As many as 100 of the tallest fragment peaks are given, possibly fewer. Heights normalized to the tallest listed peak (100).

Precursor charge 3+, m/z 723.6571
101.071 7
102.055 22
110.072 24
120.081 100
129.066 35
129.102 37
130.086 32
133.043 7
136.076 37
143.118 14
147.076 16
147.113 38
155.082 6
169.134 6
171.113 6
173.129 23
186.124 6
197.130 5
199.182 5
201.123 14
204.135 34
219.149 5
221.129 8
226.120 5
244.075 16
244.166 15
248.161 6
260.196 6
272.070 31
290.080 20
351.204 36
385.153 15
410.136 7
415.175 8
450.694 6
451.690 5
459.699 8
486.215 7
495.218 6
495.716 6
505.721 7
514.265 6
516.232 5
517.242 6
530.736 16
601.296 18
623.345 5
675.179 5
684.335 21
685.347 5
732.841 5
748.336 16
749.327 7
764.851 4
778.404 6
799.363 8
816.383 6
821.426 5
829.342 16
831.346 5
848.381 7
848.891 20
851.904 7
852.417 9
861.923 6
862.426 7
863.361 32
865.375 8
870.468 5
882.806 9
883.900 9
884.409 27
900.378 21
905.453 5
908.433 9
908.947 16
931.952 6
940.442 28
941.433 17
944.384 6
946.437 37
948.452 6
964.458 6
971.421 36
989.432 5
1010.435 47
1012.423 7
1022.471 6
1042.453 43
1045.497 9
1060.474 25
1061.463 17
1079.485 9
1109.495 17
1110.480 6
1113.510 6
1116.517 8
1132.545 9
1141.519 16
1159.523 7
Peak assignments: 147.113 = y1, 204.135 = y2, 351.204 = y3, 514.265 = y4, 601.296 = y5, 748.336 = y6, 863.361 = y7, 1010.435 = y8, 505.721 = y8 2+, 1109.495 = y9, 848.381 = y15 2+, 883.900 = y16 2+, 940.442 = y17 2+, 290.080 = b2, 459.699 = b8 2+, 989.432 = b9, 495.218 = b9 2+, 1060.474 = b10, 530.736 = b10 2+, 1159.523 = b11, 129.102 = y1-H2O, 130.086 = y1-NH3, 186.124 = y2-H2O, 684.335 = y6-CH4SO, 799.363 = y7-CH4SO, 946.437 = y8-CH4SO, 1045.497 = y9-CH4SO, 816.383 = y15-CH4SO 2+, 851.904 = y16-CH4SO 2+, 272.070 = b2-H2O, 385.153 = b3-H2O, 829.342 = b7-H2O, 415.175 = b7-H2O 2+, 900.378 = b8-H2O, 450.694 = b8-H2O 2+, 971.421 = b9-H2O, 486.215 = b9-H2O 2+, 1042.453 = b10-H2O, 1141.519 = b11-H2O, 102.055 = a1, 101.071 = int GA-CO, 129.066 = int GA, 143.118 = int AV-CO, 171.113 = int AV, 410.136 = int FDM[Oxidation], 120.081 = imm. F, 133.043 = imm. C(cam), 136.076 = imm. Y, 495.716 = b9 2+ M+1
Ranked matches:
  EC[Carbamidomethyl]LAC[Carbamidomethyl]RGAAAVFDM[Oxidation]SYFGK | 99%
Mods: carbamidomethylation on C2, carbamidomethylation on C5 and oxidation on M14 | Chemical formula: C93H141N25O29S3 | Theoretical neutral mass: 2167.9489 Da | Share of listed intensity explained: 69% | Protein: Sarcosine dehydrogenase, mitochondrial (SARDH, Q9UL12) | Position in protein: 560-578 | Taxon: Homo sapiens

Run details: Sample source (organism): Homo sapiens. Sample conditions: method: Q Exactive, LC-MS/MS. Digest: trypsin. Fragmentation = HCD.